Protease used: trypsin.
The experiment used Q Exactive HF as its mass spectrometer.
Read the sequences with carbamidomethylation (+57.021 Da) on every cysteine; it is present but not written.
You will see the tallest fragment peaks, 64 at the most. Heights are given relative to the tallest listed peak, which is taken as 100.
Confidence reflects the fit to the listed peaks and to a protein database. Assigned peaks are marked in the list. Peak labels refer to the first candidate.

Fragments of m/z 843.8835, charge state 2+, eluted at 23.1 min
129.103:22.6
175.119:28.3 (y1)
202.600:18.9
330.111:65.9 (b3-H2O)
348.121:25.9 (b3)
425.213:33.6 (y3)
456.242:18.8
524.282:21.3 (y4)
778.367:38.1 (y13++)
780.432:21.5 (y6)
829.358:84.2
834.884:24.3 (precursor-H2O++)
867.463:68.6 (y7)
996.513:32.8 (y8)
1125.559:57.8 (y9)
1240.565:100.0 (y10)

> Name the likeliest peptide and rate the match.
MSEVDEESKQVSYR
How sure: 99%